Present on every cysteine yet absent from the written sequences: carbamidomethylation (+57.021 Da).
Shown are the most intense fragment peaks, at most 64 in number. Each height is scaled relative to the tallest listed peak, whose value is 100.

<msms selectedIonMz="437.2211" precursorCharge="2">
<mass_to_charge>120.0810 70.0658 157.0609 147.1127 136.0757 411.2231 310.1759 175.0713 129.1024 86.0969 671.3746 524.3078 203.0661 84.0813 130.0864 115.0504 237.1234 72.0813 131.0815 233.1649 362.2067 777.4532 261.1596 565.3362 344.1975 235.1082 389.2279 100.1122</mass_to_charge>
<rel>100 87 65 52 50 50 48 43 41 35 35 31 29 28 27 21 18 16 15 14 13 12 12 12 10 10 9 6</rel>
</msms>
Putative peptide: SDFLTYK
Confidence in the match: 0.99
Precursor error: -0.4 ppm; Protein: Cathepsin B (Ctsb, P00787); Residues: 257-263; Organism: Rattus norvegicus; Peptide ends: one end was not made by the enzyme; Residues the ladder does not order: S1-D2
What each peak is: 84.0813 = imm K-NH3, 86.0969 = imm L/I, 120.0810 = imm F, 129.1024 = y(1)-H2O, 130.0864 = y(1)-NH3, 136.0757 = imm Y, 147.1127 = y(1), 175.0713 = a(2), 203.0661 = b(2), 233.1649 = int FL-CO, 261.1596 = int FL, 310.1759 = y(2), 344.1975 = int FLT-H2O, 362.2067 = int FLT, 411.2231 = y(3), 524.3078 = y(4), 671.3746 = y(5)

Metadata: Sampled organism(s): Rattus norvegicus. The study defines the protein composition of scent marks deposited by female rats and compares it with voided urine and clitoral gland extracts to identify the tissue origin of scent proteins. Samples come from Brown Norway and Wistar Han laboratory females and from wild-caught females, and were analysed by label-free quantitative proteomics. Recorded for this sample: method: nanoLC-MS/MS, data-dependent acquisition, label-free. Digestion was done with trypsin.